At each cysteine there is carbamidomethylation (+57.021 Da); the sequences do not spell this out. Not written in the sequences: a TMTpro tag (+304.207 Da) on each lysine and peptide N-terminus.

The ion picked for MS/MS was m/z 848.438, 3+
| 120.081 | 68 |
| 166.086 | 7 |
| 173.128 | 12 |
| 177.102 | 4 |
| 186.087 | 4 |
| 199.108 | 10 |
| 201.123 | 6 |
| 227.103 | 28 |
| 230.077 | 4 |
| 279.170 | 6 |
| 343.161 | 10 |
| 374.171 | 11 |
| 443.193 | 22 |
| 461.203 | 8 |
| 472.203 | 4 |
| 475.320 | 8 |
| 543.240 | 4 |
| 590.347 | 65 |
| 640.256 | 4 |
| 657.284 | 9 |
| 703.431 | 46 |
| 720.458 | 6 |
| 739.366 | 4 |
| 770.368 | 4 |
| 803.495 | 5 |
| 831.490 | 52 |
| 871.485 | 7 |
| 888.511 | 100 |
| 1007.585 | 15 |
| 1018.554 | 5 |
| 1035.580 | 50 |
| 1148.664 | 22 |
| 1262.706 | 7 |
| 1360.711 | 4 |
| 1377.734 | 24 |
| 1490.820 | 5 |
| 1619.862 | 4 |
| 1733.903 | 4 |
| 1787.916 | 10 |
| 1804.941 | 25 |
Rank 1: GLDLQGFLNDLENAPEFSIF [secure, 99%]
Bond coverage: 15 of 19 | Observed mass: 2542.292 Da | Order taken from the database: G1-L2, P15-S18
Fragment matches: imm. F at 120.08 | y_1 at 166.09 | internal-SI-CO at 173.13 | internal-QG at 186.09 | internal-PE-CO at 199.11 | internal-SI at 201.12 | internal-PE at 227.10 | internal-ND at 230.08 | y_2 at 279.17 | internal-LND at 343.16 | internal-PEF at 374.17 | internal-PEFS at 461.20 | internal-NDLE at 472.20 | b_2 at 475.32 | b_3 at 590.35 | b_4 at 703.43 | y_6 at 739.37 | a_5 at 803.50 | b_5 at 831.49 | b_6-NH3 at 871.49 | b_6 at 888.51 | a_7 at 1007.59 | b_7-NH3 at 1018.55 | b_7 at 1035.58 | b_8 at 1148.66 | b_9 at 1262.71 | b_10-NH3 at 1360.71 | b_10 at 1377.73 | b_11 at 1490.82 | b_12 at 1619.86 | b_13 at 1733.90 | b_14-NH3 at 1787.92 | b_14 at 1804.94

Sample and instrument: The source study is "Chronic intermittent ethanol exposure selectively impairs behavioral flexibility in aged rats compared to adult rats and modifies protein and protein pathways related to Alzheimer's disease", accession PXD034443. The sample was prepared from Rattus norvegicus. Sample conditions: material: hippocampus; time: young adult (8 weeks old at start); tmt mix: ethanol gavage and water gavage rats; fraction: 5. The protease here was trypsin. Instrument used: Q Exactive HF.